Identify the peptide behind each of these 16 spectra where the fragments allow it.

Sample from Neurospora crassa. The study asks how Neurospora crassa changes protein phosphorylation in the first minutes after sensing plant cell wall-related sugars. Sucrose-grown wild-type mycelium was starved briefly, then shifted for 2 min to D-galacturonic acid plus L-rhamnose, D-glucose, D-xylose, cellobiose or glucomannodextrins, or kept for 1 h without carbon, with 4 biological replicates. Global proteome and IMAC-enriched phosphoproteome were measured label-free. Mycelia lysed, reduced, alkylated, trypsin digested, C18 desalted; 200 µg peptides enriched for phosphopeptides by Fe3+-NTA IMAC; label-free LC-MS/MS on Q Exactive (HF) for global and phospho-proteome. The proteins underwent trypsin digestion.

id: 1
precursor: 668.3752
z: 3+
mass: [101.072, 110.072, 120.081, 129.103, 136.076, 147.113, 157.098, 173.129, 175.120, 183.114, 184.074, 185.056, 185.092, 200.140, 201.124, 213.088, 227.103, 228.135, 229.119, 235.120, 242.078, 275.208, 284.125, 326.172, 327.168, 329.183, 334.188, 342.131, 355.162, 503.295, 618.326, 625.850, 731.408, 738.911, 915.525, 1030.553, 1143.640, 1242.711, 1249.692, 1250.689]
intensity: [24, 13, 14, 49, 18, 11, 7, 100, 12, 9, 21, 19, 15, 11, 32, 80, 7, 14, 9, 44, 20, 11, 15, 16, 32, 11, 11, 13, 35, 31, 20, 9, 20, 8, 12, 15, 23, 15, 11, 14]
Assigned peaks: 173.129 = a2; 201.124 = b2; 503.295 = y4; 101.072 = imm(Q); 1143.640 = y10; 731.408 = y6; 618.326 = y5; 1242.711 = y11; 1030.553 = y9; 110.072 = imm(H); 915.525 = y8; 175.120 = y1; 329.183 = b3; 334.188 = internal-VPH; 183.114 = b2-H2O; 738.911 = y13^2
Leading candidate: TVQVVPHVIDAIIDTINR
Estimated confidence: 90%

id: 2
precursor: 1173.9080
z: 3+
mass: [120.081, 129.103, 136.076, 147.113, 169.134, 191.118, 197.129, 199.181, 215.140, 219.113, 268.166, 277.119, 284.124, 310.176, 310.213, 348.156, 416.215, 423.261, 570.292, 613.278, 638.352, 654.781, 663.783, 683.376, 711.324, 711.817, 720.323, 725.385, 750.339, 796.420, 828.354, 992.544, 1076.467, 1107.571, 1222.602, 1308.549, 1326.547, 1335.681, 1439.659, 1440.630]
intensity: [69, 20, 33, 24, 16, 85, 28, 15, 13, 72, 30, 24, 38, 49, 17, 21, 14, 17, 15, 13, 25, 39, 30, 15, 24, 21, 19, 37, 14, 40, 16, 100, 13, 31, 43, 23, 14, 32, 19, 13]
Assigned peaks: 992.544 = y9; 191.118 = a2; 219.113 = b2; 120.081 = imm(F); 310.176 = y2; 1222.602 = y11; 796.420 = y7; 284.124 = internal-PAD; 725.385 = y6; 136.076 = imm(Y); 1335.681 = y12; 1107.571 = y10; 268.166 = internal-PVA; 197.129 = internal-PV; 638.352 = y5; 277.119 = internal-FE; 147.113 = y1; 348.156 = b3; 129.103 = y1-H2O; 423.261 = y3; 169.134 = internal-PV-CO; 828.354 = b15-H2O^2; 570.292 = internal-PVASSQ; 416.215 = internal-SSQI; 215.140 = internal-LT
Leading candidate: AFEPADLTDHPNDYSLILTAIDDPVASSQIYK
Estimated confidence: 90%

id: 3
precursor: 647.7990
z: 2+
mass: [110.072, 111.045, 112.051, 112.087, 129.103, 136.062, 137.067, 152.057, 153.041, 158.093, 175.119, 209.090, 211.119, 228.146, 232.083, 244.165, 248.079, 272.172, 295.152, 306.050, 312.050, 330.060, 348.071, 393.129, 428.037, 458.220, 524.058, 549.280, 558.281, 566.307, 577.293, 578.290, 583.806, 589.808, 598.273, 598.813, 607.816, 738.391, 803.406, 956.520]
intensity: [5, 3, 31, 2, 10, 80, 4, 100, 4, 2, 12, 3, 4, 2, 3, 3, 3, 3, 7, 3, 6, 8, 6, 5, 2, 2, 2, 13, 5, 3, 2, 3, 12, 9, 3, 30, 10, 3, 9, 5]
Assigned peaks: 598.813 = p-H3PO4^2; 175.119 = y1; 211.119 = b2-NH3; 112.087 = imm(R-NH3); 228.146 = b2; 158.093 = y1-NH3
Leading candidate: ARES[Phospho]SAGPGGAVR
Estimated confidence: 30%
Runners-up: ARESS[Phospho]AGPGGAVR (30%)

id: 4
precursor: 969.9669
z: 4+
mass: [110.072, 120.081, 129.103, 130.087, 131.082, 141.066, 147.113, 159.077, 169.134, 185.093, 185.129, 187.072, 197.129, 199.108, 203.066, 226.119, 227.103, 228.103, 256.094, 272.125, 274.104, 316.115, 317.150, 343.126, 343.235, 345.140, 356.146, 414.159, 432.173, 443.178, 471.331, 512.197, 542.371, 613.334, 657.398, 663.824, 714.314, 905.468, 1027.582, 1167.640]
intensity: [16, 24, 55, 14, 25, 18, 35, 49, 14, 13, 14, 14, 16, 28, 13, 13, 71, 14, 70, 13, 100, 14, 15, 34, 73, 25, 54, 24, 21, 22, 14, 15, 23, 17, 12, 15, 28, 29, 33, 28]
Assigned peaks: 274.104 = b3; 343.235 = y3; 227.103 = internal-PE; 256.094 = b3-H2O; 129.103 = y1-H2O; 356.146 = internal-PEE; 159.077 = b2; 147.113 = y1; 1027.582 = y10; 905.468 = y18-H3PO4^2; 199.108 = internal-PE-CO; 714.314 = b14-NH3^2; 1167.640 = y12-H3PO4; 131.082 = a2; 345.140 = b4; 414.159 = b5-H2O; 542.371 = y5; 443.178 = internal-PEES; 432.173 = b5; 141.066 = b2-H2O; 197.129 = internal-VP; 187.072 = internal-DA; 130.087 = y1-NH3; 169.134 = internal-VP-CO; 471.331 = y4; 185.129 = internal-LA; 272.125 = internal-PSS; 185.093 = internal-SP; 203.066 = internal-SD; 657.398 = y6
Leading candidate: ASDASPEMEQVKGNELAIVPEESSIAS[Phospho]PSSVDAKPVK
Estimated confidence: 85%

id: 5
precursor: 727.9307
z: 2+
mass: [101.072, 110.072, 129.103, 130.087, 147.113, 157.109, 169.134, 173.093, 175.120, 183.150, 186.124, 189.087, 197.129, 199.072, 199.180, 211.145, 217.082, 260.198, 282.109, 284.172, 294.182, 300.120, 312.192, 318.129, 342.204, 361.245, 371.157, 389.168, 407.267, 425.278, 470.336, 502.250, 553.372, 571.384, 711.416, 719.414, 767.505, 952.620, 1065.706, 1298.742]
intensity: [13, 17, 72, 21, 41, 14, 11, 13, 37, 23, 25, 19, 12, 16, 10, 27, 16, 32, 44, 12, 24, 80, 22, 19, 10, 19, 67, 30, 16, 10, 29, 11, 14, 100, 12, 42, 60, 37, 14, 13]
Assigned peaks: 571.384 = y5; 300.120 = b3-H2O; 129.103 = y1-H2O; 371.157 = b4-H2O; 767.505 = y7; 147.113 = y1; 952.620 = y9; 260.198 = y2; 389.168 = b4; 211.145 = internal-PL; 186.124 = internal-GK; 294.182 = internal-PVP; 183.150 = internal-PL-CO; 312.192 = internal-PLT; 130.087 = y1-NH3; 361.245 = y3; 318.129 = b3; 189.087 = a2; 217.082 = b2; 199.072 = b2-H2O; 407.267 = internal-PVPL; 1065.706 = y10; 553.372 = y5-H2O; 173.093 = internal-TA; 197.129 = internal-PV; 502.250 = b5; 169.134 = internal-PV-CO; 425.278 = internal-PLTL
Leading candidate: DTTALGKPVPLTLK with an M+1 precursor
Estimated confidence: 90%

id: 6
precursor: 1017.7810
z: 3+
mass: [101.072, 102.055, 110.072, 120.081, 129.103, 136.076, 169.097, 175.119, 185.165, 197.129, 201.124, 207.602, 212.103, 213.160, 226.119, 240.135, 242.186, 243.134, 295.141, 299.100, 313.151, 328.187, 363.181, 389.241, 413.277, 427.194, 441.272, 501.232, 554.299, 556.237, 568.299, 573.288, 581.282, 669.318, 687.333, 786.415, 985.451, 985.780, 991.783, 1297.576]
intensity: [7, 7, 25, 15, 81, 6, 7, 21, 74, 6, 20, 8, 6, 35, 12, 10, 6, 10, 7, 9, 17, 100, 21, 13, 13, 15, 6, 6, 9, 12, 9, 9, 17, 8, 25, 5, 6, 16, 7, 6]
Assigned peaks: 328.187 = b3; 185.165 = a2; 213.160 = b2; 687.333 = y6-H3PO4; 110.072 = imm(H); 389.241 = y3; 413.277 = a4; 243.134 = y2-H2O; 568.299 = b10^2; 573.288 = y5-H3PO4; 102.055 = imm(E); 101.072 = imm(Q); 441.272 = b4; 501.232 = internal-KQED; 242.186 = internal-IK
Leading candidate: IVDIKQEDGHMQNGTEEENVNS[Phospho]DKEL
Estimated confidence: 90%

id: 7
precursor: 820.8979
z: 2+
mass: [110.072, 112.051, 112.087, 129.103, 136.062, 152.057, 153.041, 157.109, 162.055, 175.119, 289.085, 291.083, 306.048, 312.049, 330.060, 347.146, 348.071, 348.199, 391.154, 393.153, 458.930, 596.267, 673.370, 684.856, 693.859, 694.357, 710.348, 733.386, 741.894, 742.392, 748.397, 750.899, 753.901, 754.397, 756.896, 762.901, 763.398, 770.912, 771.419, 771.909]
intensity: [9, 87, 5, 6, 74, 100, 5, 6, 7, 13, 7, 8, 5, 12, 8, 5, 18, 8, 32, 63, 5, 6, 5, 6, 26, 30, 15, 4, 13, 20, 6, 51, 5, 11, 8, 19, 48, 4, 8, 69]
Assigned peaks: 771.909 = p-H3PO4^2; 694.357 = y15-H3PO4^2 iso1; 693.859 = y15-H3PO4^2; 175.119 = y1; 684.856 = b15-H3PO4^2; 157.109 = y1-H2O; 112.087 = imm(R-NH3); 673.370 = y7
Leading candidate: RSSSVAGS[Phospho]RPGLSGSR
Estimated confidence: 15%
Runners-up: RSSS[Phospho]VAGSRPGLSGSR (10%); RS[Phospho]SSVAGSRPGLSGSR (10%); RSS[Phospho]SVAGSRPGLSGSR (10%)

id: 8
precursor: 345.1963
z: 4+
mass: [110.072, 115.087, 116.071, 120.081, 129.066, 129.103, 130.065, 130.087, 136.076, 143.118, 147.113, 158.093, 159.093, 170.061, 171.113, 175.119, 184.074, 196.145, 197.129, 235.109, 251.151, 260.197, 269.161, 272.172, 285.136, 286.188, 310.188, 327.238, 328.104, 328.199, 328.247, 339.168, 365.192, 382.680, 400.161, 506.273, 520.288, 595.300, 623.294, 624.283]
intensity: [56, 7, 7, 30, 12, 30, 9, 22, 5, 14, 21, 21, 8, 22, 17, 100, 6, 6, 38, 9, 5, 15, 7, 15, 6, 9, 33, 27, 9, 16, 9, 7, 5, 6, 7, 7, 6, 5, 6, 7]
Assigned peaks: 110.072 = imm(H); 120.081 = imm(F); 129.103 = y1-H2O; 130.087 = y1-NH3; 147.113 = y1; 260.197 = y2; 624.283 = b5-NH3; 339.168 = b3-H2O; 400.161 = internal-DFH; 623.294 = b5-H2O; 365.192 = internal-HLN
Leading candidate: QIDFHHLNLLK
Estimated confidence: 60%

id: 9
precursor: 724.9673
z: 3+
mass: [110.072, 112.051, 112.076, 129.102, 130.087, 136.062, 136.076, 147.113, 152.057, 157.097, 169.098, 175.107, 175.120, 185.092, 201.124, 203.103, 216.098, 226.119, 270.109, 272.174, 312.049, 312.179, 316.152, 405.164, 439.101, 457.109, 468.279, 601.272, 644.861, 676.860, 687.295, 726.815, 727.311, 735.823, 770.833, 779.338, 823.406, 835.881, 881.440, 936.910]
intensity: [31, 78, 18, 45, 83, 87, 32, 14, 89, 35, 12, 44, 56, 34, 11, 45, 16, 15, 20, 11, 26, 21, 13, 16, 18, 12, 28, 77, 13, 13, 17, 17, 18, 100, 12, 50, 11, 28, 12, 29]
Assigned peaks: 735.823 = y13-H3PO4^2; 601.272 = y10-H3PO4^2; 175.120 = y1; 779.338 = y14-H3PO4^2; 203.103 = b2; 175.107 = a2; 185.092 = b2-H2O; 136.076 = imm(Y); 110.072 = imm(H); 936.910 = y17-H3PO4^2; 835.881 = y15-H3PO4^2; 468.279 = y3; 312.179 = y2; 270.109 = internal-PGD; 687.295 = y12-H3PO4^2; 405.164 = b4; 316.152 = internal-SDL; 201.124 = internal-LS
Leading candidate: TTSDLSPGDYS[Phospho]AGEEDRHR
Estimated confidence: 99%

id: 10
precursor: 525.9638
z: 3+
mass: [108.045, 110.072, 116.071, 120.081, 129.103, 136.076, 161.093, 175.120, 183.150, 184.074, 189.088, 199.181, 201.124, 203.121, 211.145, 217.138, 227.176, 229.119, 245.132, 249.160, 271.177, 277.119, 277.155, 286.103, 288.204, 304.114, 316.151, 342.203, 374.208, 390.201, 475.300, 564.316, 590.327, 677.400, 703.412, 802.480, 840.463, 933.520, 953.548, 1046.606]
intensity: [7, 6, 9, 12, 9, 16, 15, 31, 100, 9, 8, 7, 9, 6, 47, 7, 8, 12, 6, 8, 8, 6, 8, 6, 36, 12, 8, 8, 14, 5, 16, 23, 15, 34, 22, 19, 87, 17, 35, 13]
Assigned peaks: 175.120 = y1; 703.412 = y6; 802.480 = y7; 933.520 = y8; 475.300 = y4; 590.327 = y5; 161.093 = a2; 1046.606 = y9; 304.114 = b3; 342.203 = internal-DLI; 189.088 = b2; 316.151 = internal-SDL; 286.103 = b3-H2O
Leading candidate: TSDLILMVLDATKR
Estimated confidence: 99%

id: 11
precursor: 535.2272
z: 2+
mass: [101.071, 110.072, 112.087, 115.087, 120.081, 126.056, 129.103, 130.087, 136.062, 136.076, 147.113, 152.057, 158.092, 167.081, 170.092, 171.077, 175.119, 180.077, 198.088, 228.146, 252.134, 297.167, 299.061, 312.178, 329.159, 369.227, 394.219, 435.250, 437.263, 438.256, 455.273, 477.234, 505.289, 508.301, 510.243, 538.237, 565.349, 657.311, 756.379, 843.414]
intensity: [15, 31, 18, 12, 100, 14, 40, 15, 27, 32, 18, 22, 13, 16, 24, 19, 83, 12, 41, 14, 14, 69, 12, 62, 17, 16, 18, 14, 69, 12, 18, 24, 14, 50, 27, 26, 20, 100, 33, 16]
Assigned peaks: 120.081 = imm(F); 657.311 = y5-H3PO4; 175.119 = y1; 312.178 = y2; 198.088 = b2-H2O; 756.379 = y6-H3PO4; 110.072 = imm(H); 510.243 = y4-H3PO4; 112.087 = imm(R-NH3); 329.159 = y5-H3PO4^2; 843.414 = y7-H3PO4; 101.071 = a1; 158.092 = y1-NH3
Leading candidate: QSVFS[Phospho]EHR
Estimated confidence: 99%

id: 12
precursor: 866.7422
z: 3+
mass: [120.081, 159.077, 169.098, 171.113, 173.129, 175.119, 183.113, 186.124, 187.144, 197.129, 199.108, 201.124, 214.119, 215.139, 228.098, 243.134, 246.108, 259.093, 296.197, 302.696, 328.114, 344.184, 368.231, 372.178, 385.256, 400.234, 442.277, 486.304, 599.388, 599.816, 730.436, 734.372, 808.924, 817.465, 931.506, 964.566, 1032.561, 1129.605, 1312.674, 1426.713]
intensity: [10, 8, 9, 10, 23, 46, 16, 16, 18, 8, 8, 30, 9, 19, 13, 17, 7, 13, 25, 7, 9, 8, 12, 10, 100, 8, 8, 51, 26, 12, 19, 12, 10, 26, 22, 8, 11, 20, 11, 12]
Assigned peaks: 385.256 = y3; 486.304 = y4; 175.119 = y1; 201.124 = b2; 599.388 = y5; 817.465 = y7; 296.197 = b3-H2O; 173.129 = a2; 931.506 = y8; 1129.605 = y10; 215.139 = internal-TI; 730.436 = y6; 187.144 = internal-TI-CO; 243.134 = internal-IE; 183.113 = b2-H2O; 186.124 = internal-VN-CO; 259.093 = internal-EE; 228.098 = internal-SAS-H2O; 368.231 = y3-NH3; 1426.713 = y14-H3PO4; 599.816 = y11-H3PO4^2; 1032.561 = y9; 1312.674 = y13-H3PO4; 171.113 = internal-AV; 372.178 = internal-IEE; 214.119 = internal-VN; 197.129 = internal-TI-H2O; 199.108 = internal-PT; 400.234 = y7-H2O^2; 159.077 = internal-SA; 344.184 = internal-TIE; 246.108 = internal-SAS
Leading candidate: VTIEESASSAVNGGS[Phospho]PTNSMLTPIR
Estimated confidence: 99%

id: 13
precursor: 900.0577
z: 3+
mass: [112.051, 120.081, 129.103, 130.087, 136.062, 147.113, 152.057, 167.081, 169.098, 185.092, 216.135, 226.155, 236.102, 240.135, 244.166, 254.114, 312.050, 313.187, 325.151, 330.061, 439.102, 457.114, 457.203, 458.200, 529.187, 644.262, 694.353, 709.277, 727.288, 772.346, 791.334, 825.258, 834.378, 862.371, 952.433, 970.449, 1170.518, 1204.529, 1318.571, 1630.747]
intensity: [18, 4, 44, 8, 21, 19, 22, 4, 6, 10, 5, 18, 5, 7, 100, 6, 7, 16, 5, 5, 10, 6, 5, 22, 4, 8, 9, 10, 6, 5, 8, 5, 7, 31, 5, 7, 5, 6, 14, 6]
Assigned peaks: 244.166 = y2; 129.103 = y1-H2O; 862.371 = b8; 458.200 = b4; 147.113 = y1; 226.155 = y2-H2O; 313.187 = internal-PSK; 1318.571 = b13; 185.092 = internal-PS; 791.334 = b7; 644.262 = b6; 130.087 = y1-NH3; 970.449 = y10-H3PO4; 834.378 = a8; 1630.747 = b16; 169.098 = internal-AP; 1204.529 = b12; 457.203 = internal-PSSAN; 216.135 = internal-SK; 772.346 = y8-H3PO4; 120.081 = imm(F); 167.081 = internal-PS-H2O
Leading candidate: RGEDGEFAPSSANPSKPTSEAGS[Phospho]DPK
Estimated confidence: 45%
Runners-up: RGEDGEFAPSSANPSKPTS[Phospho]EAGSDPK (35%); RGEDGEFAPSSANPSKPT[Phospho]SEAGSDPK (5%)

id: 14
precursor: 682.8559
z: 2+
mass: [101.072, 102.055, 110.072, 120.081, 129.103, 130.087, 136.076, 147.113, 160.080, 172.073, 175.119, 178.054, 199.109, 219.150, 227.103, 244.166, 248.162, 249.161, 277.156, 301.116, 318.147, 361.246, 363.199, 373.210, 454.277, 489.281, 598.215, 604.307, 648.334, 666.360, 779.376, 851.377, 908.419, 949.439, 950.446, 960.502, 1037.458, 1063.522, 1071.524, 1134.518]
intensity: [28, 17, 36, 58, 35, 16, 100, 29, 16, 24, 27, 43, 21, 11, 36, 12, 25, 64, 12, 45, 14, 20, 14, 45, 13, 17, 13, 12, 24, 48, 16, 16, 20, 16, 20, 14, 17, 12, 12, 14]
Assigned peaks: 136.076 = imm(Y); 249.161 = a2; 301.116 = internal-QDG; 129.103 = y1-H2O; 147.113 = y1; 101.072 = imm(Q); 248.162 = y2; 361.246 = y3; 130.087 = y1-NH3; 960.502 = y9; 277.156 = b2
Leading candidate: YLQDGQDAILTK
Estimated confidence: 90%

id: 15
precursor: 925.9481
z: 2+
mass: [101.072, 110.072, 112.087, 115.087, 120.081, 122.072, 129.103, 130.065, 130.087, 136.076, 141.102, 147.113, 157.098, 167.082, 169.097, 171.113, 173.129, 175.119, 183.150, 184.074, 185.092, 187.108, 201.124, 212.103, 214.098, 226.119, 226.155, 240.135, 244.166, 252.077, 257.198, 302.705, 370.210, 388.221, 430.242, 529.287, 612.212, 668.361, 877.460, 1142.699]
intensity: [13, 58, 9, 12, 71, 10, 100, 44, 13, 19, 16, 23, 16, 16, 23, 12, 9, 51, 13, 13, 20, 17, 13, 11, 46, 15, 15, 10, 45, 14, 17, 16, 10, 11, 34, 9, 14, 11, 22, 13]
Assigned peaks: 129.103 = y1-H2O; 120.081 = imm(F); 244.166 = y2; 147.113 = y1; 257.198 = b2; 226.155 = y2-H2O; 130.087 = y1-NH3; 388.221 = y4; 370.210 = y4-H2O
Leading candidate: KKSGFS[Phospho]GFMNSLVGSPK
Estimated confidence: 30%
Runners-up: KKSGFSGFMNS[Phospho]LVGSPK (25%); KKS[Phospho]GFSGFMNSLVGSPK (20%); KKSGFSGFMNSLVGS[Phospho]PK (10%)

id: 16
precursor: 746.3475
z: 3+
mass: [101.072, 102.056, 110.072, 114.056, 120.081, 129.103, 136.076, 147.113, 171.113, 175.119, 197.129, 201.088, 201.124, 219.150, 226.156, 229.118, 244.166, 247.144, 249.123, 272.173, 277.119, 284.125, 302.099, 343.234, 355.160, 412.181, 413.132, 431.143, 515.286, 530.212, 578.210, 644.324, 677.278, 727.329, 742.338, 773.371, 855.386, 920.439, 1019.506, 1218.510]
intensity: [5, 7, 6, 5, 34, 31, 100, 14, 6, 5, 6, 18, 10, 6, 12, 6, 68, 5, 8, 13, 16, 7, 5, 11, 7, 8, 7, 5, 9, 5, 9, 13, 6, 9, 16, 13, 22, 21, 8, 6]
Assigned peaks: 136.076 = imm(Y); 244.166 = y2; 120.081 = imm(F); 129.103 = y1-H2O; 855.386 = b8; 920.439 = y8; 201.088 = b2; 277.119 = internal-FE; 147.113 = y1; 773.371 = y7; 644.324 = y6; 226.156 = y2-H2O; 343.234 = y3; 201.124 = internal-EV-CO; 515.286 = y5; 727.329 = b7; 249.123 = internal-FE-CO; 1019.506 = y9; 412.181 = internal-PADQ; 284.125 = internal-PAD; 355.160 = b7-H2O^2; 102.056 = imm(E); 197.129 = internal-VP; 229.118 = internal-EV; 219.150 = internal-VF-CO; 247.144 = internal-VF; 114.056 = b1; 101.072 = imm(Q); 431.143 = internal-EEGD; 302.099 = internal-EGD
Leading candidate: [Acetyl]-ASDKPADQYAEVFEEGDVPK
Estimated confidence: 99%